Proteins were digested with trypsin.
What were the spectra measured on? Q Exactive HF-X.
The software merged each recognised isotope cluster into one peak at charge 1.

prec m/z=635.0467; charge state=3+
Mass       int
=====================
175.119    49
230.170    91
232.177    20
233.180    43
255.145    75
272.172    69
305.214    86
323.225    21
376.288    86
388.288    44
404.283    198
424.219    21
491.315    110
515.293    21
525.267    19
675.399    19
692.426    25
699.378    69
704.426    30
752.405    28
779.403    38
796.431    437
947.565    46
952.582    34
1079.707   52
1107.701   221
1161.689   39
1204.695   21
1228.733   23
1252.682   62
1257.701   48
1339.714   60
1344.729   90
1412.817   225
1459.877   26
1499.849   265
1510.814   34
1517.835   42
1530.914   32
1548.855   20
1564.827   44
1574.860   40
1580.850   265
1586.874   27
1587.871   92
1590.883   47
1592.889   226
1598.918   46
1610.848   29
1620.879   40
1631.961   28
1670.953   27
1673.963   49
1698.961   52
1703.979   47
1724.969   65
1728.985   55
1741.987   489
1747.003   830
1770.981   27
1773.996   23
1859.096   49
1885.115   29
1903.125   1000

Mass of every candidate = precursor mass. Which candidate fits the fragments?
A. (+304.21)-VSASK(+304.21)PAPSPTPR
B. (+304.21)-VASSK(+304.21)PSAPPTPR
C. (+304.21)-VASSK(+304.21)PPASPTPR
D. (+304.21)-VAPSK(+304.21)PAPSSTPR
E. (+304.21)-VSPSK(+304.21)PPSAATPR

Candidate E: (+304.21)-VSPSK(+304.21)PPSAATPR.

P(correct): 99%
Annotation:
ion	m/z
y1	175.119
y2-NH3	255.145
y2	272.172
whole tag	305.214
a1	376.288
b1	404.283
PPSAA internal	424.219
b2	491.315
y5	515.293
PPSAAT internal	525.267
b4	675.399
y7	699.378
SPSK(+304.21) internal	704.426
y8-NH3	779.403
y8	796.431
a5	1079.707
b5	1107.701
y9	1228.733
y11	1412.817
b9	1459.877
y12	1499.849
b10	1530.914
b11	1631.961
precursor	1903.125